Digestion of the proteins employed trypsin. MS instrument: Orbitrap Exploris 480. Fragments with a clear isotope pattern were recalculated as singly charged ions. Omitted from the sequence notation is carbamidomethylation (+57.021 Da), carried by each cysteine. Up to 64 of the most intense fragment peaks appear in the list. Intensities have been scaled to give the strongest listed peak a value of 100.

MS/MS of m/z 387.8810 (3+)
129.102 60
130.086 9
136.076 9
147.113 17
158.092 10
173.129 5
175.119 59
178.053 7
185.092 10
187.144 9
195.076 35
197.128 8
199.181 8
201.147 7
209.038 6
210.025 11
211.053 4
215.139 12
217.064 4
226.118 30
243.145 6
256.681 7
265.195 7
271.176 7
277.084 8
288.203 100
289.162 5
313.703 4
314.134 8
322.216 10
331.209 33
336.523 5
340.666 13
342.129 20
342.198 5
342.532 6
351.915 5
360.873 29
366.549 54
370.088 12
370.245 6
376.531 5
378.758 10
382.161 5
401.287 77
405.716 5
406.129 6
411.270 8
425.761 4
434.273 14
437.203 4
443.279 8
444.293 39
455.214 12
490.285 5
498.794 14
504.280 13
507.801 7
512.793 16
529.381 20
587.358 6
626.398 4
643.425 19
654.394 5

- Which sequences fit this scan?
  M[Oxidation]EEINKIIR - high

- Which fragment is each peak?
  y(2) (288.203), y(3) (401.287), y(1) (175.119), parent-64^3+ (366.549), y(4) (529.381), b(3)-64 (342.129), y(5) (643.425), y(8)-18^2+ (498.794), y(7)-18^2+ (434.273), b(4)-64 (455.214), y(5)^2+ (322.216), y(1)-17 (158.092), y(6)^2+ (378.758), b(2) (277.084), y(7)^2+ (443.279), y(3)^2+ (201.147), y(4)^2+ (265.195), y(4)-17^2+ (256.681), y(2)-17 (271.176), y(8)^2+ (507.801), y(6)-17^2+ (370.245), int(NK) (243.145), b(3) (406.129), y(5)-17 (626.398), y(5)-17^2+ (313.703)